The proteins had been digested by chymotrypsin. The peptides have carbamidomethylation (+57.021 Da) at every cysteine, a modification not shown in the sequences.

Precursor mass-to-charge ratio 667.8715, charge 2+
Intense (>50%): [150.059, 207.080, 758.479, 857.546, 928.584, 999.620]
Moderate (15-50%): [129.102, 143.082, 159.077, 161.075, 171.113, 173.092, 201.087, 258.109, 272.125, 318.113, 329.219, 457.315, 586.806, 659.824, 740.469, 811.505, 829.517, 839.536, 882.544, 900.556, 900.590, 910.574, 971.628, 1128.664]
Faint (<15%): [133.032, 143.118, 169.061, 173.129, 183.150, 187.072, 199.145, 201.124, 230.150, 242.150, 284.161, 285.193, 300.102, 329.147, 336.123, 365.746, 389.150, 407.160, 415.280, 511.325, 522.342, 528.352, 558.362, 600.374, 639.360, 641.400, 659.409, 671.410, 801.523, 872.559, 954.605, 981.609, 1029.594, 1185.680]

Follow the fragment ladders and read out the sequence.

With m/z 667.8715 and charge 2+, the precursor has a neutral mass of 1333.728 Da.

y ladder, read from the C-terminal end, beginning with water plus a proton (19.018):
y1 150.059: +131.041 = M
y2 207.080: +57.021 = G
y3 336.123: +129.043 = E
y4 407.160: +71.037 = A
Gap from the last y ion to MH+: 927.58 = a gap that this step does not resolve

For the b series, read from the N-terminus and start from a proton (1.007):
b2 230.150: +229.143 = possibly K + T
b3 329.219: +99.069 = V
b4 457.315: +128.096 = K
b5 558.362: +101.047 = T
b6 659.409: +101.047 = T
b7 758.479: +99.070 = V
b8 857.546: +99.067 = V
b9 928.584: +71.038 = A
b10 999.620: +71.036 = A
b11 1128.664: +129.044 = E
b12 1185.680: +57.016 = G
Remaining mass between the last b ion and MH+ - H2O: 131.05 = M

So far the sequence reads <gap 229.143>VKTTVVAAEGM, with masses in place of the unread parts.

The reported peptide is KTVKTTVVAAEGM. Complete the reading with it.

KT weighs 229.143, for the gap of 229.143.
Its calculated mass is 1333.728 Da, and the precursor gives 1333.728.

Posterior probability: 99%
Labelled peaks: 143.082 int. AA, 143.118 int. VA-28, 150.059 y1, 159.077 int. EG-28, 169.061 int. EG-18, 171.113 int. VA, 173.092 int. AE-28, 173.129 int. TV-28, 187.072 int. EG, 199.145 int. VV, 201.087 int. AE, 201.124 int. TV, 207.080 y2, 230.150 b2, 242.150 int. VAA, 258.109 int. AEG, 272.125 int. AAE, 318.113 y3-18, 329.147 int. AAEG, 329.219 b3, 336.123 y3, 389.150 y4-18, 407.160 y4, 457.315 b4, 558.362 b5, 641.400 b6-18, 659.409 b6, 740.469 b7-18, 758.479 b7, 839.536 b8-18, 857.546 b8, 900.590 a9, 910.574 b9-18, 928.584 b9, 971.628 a10, 981.609 b10-18, 999.620 b10, 1128.664 b11, 1185.680 b12